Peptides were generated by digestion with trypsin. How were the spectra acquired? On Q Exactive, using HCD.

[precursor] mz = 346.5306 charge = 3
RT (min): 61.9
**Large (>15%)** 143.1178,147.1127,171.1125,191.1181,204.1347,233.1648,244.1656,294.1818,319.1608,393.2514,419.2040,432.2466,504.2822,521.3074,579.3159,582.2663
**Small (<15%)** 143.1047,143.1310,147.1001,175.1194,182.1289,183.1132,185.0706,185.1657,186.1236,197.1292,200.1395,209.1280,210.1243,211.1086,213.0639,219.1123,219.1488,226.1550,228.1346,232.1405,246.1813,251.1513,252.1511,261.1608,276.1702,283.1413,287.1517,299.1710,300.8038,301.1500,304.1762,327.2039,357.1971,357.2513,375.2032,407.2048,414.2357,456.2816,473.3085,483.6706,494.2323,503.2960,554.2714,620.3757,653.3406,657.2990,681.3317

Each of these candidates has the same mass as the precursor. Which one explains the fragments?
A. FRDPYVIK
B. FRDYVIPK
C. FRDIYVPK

The answer is B. For the b and y ions, the match counts are 3 for A, 7 for B and 4 for C.

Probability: 99%
Annotation:
147.11: y1
226.16: y2-H2O
244.17: y2
287.15: b2-NH3
304.18: b2
357.25: y3
419.20: b3
554.27: a4
582.27: b4
653.34: a5
681.33: b5